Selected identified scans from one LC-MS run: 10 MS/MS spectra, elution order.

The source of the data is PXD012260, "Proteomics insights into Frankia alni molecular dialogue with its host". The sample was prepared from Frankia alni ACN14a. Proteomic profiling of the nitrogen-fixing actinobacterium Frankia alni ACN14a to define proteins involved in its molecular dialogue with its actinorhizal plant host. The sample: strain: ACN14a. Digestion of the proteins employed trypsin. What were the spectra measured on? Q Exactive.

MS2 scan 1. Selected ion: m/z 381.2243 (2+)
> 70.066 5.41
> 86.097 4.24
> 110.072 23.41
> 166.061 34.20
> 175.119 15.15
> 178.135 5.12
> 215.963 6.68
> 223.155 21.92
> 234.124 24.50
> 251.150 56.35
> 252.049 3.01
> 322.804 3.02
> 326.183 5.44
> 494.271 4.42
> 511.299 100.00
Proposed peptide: LHPAPAR
Estimated confidence: 90%
Competing matches: none
Fragment ions: P immonium 70.066, L/I immonium 86.097, H immonium 110.072, y1 175.119, a2 223.155, b2 251.150, y3-17 326.183, y5-17 494.271, y5 511.299

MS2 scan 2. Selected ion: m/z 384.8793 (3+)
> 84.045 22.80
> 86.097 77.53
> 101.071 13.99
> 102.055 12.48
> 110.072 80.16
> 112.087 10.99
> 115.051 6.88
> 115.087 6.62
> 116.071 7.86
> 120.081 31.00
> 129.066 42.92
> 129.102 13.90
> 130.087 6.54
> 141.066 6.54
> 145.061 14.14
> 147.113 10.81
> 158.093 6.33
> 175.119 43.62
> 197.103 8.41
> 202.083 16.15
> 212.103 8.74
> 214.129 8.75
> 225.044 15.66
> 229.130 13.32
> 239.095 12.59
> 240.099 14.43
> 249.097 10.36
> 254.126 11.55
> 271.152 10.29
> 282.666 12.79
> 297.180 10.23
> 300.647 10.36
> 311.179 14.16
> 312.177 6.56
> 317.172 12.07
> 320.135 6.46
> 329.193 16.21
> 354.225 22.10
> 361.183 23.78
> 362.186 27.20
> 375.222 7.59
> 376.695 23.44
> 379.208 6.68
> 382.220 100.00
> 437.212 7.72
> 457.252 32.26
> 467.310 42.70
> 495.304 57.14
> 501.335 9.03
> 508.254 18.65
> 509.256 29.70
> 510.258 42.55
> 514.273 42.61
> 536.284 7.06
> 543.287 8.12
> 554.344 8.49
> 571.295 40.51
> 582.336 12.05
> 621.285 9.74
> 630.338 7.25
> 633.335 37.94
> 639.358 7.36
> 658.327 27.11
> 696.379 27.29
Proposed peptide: RGPALSGGAGGRP
Estimated confidence: 99%
Competing matches: none
Fragment ions: L/I immonium 86.097, R-17 immonium 112.087, y1 116.071, b2-17 197.103, SGG internal 202.083, b2 214.129, y5^2+ 229.130, GGR internal 271.152, b6-18^2+ 282.666, y3 329.193, a4 354.225, p-17^3+ 379.208, b4 382.220, y5 457.252, a5 467.310, b5 495.304, y6 514.273, a6 554.344, y7 571.295, b6 582.336, b7 639.358, y8 658.327, b8 696.379

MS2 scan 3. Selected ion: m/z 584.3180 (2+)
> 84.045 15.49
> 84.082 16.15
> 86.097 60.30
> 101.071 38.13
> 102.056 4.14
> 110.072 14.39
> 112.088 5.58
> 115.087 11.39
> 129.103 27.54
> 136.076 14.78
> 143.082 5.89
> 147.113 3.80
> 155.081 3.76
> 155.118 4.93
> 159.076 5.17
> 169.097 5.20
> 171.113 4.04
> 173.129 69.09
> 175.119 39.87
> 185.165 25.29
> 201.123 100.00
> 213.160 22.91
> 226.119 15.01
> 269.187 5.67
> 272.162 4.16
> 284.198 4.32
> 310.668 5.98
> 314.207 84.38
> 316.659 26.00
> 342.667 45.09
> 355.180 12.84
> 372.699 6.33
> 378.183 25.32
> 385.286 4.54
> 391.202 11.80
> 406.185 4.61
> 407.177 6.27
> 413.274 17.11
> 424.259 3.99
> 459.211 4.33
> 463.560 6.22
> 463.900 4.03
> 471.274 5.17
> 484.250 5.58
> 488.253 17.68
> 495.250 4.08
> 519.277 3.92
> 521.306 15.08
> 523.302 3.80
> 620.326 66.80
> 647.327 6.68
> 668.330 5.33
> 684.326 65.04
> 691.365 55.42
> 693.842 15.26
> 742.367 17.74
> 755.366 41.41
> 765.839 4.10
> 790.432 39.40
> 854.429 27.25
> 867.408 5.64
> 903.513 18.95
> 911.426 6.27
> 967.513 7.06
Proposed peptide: SLLVAPQHM[Oxidation]R
Estimated confidence: 99%
Competing matches: none
Fragment ions: Q-17 immonium 84.045, L/I immonium 86.097, Q immonium 101.071, H immonium 110.072, R-17 immonium 112.088, AP internal 169.097, VA internal 171.113, a2 173.129, y1 175.119, LV-28 internal 185.165, b2 201.123, LV internal 213.160, PQ internal 226.119, LVA internal 284.198, y5-64^2+ 310.668, b3 314.207, y5^2+ 342.667, y6^2+ 378.183, b4 413.274, y3 459.211, b9-18^2+ 488.253, y5-64 620.326, y5 684.326, y6-64 691.365, y6 755.366, y7-64 790.432, y7 854.429, y8-64 903.513, y8 967.513

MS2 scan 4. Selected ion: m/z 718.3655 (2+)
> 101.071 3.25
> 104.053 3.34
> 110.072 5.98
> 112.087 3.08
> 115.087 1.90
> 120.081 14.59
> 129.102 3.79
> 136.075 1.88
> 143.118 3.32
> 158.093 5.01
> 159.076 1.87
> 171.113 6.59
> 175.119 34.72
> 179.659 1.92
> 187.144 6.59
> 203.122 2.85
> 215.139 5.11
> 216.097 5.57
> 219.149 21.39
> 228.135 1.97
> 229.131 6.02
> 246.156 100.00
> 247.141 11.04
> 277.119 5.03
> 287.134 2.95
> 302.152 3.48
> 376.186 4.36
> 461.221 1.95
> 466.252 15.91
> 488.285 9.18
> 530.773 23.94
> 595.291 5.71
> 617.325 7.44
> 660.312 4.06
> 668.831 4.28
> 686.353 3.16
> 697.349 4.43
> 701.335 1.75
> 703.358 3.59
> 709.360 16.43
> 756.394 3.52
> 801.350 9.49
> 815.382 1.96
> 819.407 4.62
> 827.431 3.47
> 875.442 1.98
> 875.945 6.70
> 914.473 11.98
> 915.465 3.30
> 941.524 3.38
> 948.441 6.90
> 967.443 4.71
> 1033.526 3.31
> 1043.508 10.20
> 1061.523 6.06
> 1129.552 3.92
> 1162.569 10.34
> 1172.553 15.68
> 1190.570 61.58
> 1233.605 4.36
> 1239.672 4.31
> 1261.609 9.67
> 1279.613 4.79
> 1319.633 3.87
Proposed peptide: VFEESARELEAR
Estimated confidence: 99%
Competing matches: none
Fragment ions: R-17 immonium 112.087, F immonium 120.081, y1-17 158.093, SA internal 159.076, y1 175.119, a2 219.149, b2-18 229.131, y2 246.156, FE internal 277.119, b3 376.186, y8^2+ 466.252, y4 488.285, y9^2+ 530.773, y10^2+ 595.291, y5 617.325, y11-17^2+ 660.312, y11^2+ 668.831, p-18^2+ 709.360, y6-17 756.394, b7 819.407, y7-17 827.431, y8-17 914.473, b8 948.441, a9 1033.526, b9-18 1043.508, b9 1061.523, a10 1162.569, b10-18 1172.553, b10 1190.570, a11 1233.605, b11 1261.609, y11-17 1319.633

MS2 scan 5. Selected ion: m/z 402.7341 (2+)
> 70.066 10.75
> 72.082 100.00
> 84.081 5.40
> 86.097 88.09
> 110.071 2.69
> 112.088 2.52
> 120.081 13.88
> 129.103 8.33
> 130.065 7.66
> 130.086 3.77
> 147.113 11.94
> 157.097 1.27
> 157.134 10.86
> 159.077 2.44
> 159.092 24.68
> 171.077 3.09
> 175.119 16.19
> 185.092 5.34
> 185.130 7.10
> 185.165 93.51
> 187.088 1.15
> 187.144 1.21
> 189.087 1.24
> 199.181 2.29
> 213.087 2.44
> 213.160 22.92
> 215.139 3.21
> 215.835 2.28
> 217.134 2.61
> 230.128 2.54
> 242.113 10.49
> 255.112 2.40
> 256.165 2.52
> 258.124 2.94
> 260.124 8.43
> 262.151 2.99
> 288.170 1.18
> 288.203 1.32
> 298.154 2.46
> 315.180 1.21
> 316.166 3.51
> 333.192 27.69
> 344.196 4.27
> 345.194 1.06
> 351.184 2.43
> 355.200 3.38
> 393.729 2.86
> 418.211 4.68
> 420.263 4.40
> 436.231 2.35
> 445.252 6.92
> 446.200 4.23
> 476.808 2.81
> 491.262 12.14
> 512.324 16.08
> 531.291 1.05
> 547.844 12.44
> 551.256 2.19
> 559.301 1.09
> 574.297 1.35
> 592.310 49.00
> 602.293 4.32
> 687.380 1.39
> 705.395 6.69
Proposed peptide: VLTSAWK
Estimated confidence: 99%
Competing matches: none
Fragment ions: V immonium 72.082, K-17 immonium 84.081, L/I immonium 86.097, y1-18 129.103, y1-17 130.086, y1 147.113, SA internal 159.077, W immonium 159.092, TS-18 internal 171.077, a2 185.165, LT-28 internal 187.144, TS internal 189.087, b2 213.160, LT internal 215.139, AW-28 internal 230.128, TSA-18 internal 242.113, AW internal 258.124, TSA internal 260.124, y2-18 315.180, y2-17 316.166, y2 333.192, y6-18^2+ 344.196, p-18^2+ 393.729, y4 491.262, y5-18 574.297, y5 592.310, y6-18 687.380, y6 705.395

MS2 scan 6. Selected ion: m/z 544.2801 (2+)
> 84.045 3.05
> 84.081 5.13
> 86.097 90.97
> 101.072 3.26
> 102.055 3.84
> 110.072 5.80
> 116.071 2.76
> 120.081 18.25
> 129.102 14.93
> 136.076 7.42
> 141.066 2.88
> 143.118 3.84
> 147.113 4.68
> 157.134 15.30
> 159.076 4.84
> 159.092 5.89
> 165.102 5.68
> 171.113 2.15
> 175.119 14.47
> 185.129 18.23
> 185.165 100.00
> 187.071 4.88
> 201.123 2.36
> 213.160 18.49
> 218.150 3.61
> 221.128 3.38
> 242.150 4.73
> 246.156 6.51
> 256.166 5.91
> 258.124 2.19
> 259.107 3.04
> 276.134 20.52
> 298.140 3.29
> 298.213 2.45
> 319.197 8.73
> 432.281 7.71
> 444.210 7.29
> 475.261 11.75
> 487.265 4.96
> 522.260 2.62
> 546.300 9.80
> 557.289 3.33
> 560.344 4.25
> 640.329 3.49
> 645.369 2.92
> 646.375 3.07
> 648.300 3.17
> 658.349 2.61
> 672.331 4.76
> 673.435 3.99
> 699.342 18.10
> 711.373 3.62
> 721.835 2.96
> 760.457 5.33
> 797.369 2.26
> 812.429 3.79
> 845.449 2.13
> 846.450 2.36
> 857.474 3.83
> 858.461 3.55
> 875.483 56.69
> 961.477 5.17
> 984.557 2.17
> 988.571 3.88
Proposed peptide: FQIPDSAGRP
Estimated confidence: 90%
Competing matches: none
Fragment ions: Q-17 immonium 84.045, L/I immonium 86.097, Q immonium 101.072, y1 116.071, F immonium 120.081, b2-18 258.124, b2-17 259.107, b2 276.134, y5 487.265, y7 699.342, y8 812.429
Looks chimeric with: LALAAVKDAEVAGATAR (3+, m/z 542.98): y1 175.119, b2 185.129, y2 246.156, b3 298.213, y5 475.261, y6 546.300, y7 645.369, y9 845.449

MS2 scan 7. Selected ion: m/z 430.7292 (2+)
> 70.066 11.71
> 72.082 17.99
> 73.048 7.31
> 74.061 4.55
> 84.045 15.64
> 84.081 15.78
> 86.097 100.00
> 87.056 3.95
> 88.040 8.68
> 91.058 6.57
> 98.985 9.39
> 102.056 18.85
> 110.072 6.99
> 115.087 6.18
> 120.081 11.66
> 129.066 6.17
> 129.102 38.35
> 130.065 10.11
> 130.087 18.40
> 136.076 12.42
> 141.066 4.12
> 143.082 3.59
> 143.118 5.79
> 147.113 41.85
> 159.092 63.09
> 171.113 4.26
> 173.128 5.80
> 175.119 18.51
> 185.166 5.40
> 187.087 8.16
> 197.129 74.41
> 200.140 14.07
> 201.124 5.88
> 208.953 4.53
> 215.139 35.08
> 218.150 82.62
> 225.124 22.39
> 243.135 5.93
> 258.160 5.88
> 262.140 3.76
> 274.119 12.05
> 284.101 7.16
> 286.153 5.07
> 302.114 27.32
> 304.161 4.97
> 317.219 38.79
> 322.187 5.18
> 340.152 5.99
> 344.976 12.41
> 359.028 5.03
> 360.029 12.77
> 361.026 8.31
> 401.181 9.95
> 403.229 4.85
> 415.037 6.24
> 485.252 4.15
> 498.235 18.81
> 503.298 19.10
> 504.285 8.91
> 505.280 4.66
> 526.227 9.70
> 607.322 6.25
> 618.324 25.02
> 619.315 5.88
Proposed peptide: ELDWVAK
Estimated confidence: 99%
Competing matches: none
Fragment ions: V immonium 72.082, E-18 immonium 84.045, K-17 immonium 84.081, L/I immonium 86.097, D immonium 88.040, a1 102.056, y1-18 129.102, y1-17 130.087, VA-28 internal 143.118, y1 147.113, W immonium 159.092, VA internal 171.113, y2-18 200.140, y2-17 201.124, a2 215.139, y2 218.150, b2-18 225.124, b2 243.135, WV-28 internal 258.160, DW-28 internal 274.119, WV internal 286.153, DW internal 302.114, y3 317.219, b3-18 340.152, DWV internal 401.181, y4 503.298, b4-18 526.227, y5 618.324

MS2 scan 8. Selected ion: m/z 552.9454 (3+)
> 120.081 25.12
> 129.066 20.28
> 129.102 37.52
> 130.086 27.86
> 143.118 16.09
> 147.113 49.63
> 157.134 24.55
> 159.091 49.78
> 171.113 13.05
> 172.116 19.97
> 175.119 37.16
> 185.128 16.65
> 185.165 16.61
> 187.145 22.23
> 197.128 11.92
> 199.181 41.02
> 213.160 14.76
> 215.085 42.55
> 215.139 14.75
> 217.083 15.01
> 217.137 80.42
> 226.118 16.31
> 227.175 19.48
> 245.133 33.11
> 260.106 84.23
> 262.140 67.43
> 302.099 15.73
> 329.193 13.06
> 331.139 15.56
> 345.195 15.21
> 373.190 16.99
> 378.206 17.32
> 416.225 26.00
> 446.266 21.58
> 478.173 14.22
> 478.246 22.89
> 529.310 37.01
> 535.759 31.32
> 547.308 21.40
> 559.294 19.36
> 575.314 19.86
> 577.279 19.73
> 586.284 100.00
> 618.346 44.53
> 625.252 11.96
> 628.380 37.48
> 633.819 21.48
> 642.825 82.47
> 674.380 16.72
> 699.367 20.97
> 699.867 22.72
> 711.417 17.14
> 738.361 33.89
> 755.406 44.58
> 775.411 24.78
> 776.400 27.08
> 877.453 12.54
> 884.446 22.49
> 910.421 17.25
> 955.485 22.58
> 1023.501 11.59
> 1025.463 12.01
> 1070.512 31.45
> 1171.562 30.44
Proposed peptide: GAMLLTDAEHATAIDK
Estimated confidence: 99%
Competing matches: none
Fragment ions: b2 129.066, y1-18 129.102, y1-17 130.086, y1 147.113, AI-28 internal 157.134, AI internal 185.128, LT-28 internal 187.145, LT-18 internal 197.128, LL-28 internal 199.181, LT internal 215.139, TD internal 217.083, ML-28 internal 217.137, LL internal 227.175, ML internal 245.133, b3 260.106, y2 262.140, a4 345.195, b4 373.190, y7^2+ 378.206, y4 446.266, y9^2+ 478.246, y10^2+ 535.759, y5 547.308, y11-18^2+ 577.279, y11^2+ 586.284, y6 618.346, y12-18^2+ 633.819, y12^2+ 642.825, y13^2+ 699.367, y13^2+ iso1 699.867, y7 755.406, y8 884.446, y9 955.485, y10 1070.512, y11 1171.562

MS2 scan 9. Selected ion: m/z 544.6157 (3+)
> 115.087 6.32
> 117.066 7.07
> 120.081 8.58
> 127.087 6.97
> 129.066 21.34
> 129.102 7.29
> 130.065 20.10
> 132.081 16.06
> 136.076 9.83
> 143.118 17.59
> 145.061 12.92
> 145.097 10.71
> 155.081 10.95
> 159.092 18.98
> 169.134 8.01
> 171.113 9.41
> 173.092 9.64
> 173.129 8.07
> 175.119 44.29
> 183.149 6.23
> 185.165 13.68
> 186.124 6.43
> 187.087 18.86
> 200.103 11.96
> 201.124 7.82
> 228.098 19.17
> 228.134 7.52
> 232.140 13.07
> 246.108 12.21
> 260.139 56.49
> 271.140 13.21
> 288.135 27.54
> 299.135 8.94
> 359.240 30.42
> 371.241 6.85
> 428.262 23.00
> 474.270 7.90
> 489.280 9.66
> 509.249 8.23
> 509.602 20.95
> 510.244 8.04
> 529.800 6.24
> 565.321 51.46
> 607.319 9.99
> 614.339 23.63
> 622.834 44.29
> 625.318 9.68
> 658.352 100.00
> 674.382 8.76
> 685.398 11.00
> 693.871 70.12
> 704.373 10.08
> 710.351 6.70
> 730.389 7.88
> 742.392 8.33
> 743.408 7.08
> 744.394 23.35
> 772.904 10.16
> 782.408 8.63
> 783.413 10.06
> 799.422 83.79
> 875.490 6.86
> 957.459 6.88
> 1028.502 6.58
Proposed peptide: SGTAADALRDTVDLAR
Estimated confidence: 99%
Competing matches: none
Fragment ions: a2 117.066, b2 145.061, TA-28 internal 145.097, TA-18 internal 155.081, TA internal 173.092, TV-28 internal 173.129, y1 175.119, TV internal 201.124, b3-18 228.098, b3 246.108, b4-18 299.135, y3 359.240, y4 474.270, y9^2+ 529.800, y10^2+ 565.321, y11^2+ 622.834, y12^2+ 658.352, y6 674.382, y13^2+ 693.871, y14^2+ 744.394, y15^2+ 772.904

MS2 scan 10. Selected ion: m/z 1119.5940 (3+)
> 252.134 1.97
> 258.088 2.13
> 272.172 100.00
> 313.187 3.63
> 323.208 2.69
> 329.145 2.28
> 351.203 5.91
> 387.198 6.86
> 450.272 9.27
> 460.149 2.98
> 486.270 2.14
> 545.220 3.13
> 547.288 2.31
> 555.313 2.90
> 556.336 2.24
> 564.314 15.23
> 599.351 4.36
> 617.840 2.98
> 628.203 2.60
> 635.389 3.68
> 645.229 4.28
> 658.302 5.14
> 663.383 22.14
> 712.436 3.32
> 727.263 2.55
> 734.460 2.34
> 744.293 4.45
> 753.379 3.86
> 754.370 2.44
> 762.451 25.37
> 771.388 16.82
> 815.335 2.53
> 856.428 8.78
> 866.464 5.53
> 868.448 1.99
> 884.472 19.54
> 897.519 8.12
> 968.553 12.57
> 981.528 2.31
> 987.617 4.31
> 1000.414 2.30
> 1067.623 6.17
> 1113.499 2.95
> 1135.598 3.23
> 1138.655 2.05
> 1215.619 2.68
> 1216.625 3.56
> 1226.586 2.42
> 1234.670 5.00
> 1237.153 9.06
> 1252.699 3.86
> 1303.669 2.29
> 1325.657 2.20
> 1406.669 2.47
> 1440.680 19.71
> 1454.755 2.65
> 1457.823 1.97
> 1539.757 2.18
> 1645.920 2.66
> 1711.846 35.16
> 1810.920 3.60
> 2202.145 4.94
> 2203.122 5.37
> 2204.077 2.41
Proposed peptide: LIAEQTDIPPGVVNVVPC[Carbamidomethyl]SDNAVAGQLLVDPR
Estimated confidence: 99%
Competing matches: none
Fragment ions: PPG internal 252.134, y2 272.172, VVN internal 313.187, AEQ internal 329.145, PPGV internal 351.203, y3 387.198, PPGVV internal 450.272, PC[Carbamidomethyl]SD internal 460.149, y4 486.270, b5 555.313, PPGVVN internal 564.314, y5 599.351, PC[Carbamidomethyl]SDNA internal 645.229, y6 712.436, b7-18 753.379, b7-17 754.370, b7 771.388, y16^2+ 856.428, b8-18 866.464, b8 884.472, y8 897.519, y9 968.553, b9 981.528, y10 1067.623, b11 1135.598, y11 1138.655, b12 1234.670, y24^2+ 1237.153, y12 1252.699, y14 1454.755, b16 1645.920, y16 1711.846, y17 1810.920